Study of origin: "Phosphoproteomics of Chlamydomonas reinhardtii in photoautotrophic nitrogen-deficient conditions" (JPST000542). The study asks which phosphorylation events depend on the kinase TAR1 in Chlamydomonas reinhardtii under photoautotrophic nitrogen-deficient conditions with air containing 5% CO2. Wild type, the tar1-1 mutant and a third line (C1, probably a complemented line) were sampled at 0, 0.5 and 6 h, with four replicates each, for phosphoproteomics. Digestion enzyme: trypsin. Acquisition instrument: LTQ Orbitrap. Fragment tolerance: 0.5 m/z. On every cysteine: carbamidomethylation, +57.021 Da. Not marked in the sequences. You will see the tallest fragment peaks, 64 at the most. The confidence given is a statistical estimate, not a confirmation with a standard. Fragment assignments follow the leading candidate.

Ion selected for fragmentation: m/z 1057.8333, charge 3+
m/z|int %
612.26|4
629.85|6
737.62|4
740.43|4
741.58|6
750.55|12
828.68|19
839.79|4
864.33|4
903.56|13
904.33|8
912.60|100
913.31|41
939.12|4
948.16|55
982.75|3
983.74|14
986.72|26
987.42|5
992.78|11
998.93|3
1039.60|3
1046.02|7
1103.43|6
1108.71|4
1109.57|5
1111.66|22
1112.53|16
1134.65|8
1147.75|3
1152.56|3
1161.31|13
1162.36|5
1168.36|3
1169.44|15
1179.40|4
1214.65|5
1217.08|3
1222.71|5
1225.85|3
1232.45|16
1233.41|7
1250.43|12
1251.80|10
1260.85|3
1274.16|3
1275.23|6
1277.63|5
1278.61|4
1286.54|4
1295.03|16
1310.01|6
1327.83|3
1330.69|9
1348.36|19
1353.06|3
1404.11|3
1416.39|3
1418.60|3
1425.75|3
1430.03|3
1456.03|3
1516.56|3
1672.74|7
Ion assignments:
- y6, 612.26
- y8, 740.43
- y13++, 629.85
- y16++, 750.55
- y17++, 828.68
- y19++, 912.60
- y20++, 948.16
- y21++, 983.74
- y25++, 1111.66
- y26++, 1169.44
- y27++, 1225.85
- b15, 1348.36
- b17, 1516.56
- b18, 1672.74
- y19-H2O++, 903.56
- b14-H3PO4, 1179.40
- b15-H3PO4, 1250.43
- b17-H3PO4, 1418.60
Likeliest peptide: AGS[Phospho]ATS[Phospho]SLDGGAAAAPARPSGPPPQVGAPLGTPK
Confidence: very weak
Close rivals: AGS[Phospho]ATSS[Phospho]LDGGAAAAPARPSGPPPQVGAPLGTPK, very weak; AGSAT[Phospho]S[Phospho]SLDGGAAAAPARPSGPPPQVGAPLGTPK, very weak; AGS[Phospho]AT[Phospho]SSLDGGAAAAPARPSGPPPQVGAPLGTPK, very weak
Too few site-determining ions to place the modification firmly.
Precursor neutral mass: 3170.478 Da